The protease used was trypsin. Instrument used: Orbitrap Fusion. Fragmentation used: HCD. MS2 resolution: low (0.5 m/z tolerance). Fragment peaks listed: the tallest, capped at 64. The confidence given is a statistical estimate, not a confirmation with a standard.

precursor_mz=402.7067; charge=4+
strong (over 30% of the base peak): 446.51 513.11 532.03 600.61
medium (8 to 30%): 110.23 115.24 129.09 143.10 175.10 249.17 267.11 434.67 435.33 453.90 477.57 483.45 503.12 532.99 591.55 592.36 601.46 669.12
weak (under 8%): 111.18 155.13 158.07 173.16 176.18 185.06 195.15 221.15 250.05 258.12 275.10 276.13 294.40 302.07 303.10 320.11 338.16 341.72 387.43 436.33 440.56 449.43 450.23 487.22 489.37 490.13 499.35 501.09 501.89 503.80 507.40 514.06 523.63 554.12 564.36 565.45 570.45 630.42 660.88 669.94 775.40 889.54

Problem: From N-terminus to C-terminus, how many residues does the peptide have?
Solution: Length: 14 residues.

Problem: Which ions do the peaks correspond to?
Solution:
175.10  y1 +R
435.33  y3 +FL
564.36  y4 +E
453.90  y7++ +ARD
503.12  y8++ +V
532.03  y9++ +G
600.61  y10++ +H
669.12  y11++ +H
446.51  y11+++
513.11  y13+++ +AE
143.10  b2 +AA
387.43  b8++
591.55  y10-H2O++
115.24  a2
110.23  immonium H
436.33  y3 isotope
565.45  y4 isotope

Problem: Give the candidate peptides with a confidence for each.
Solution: AAEHHGVARDEFLR (confident)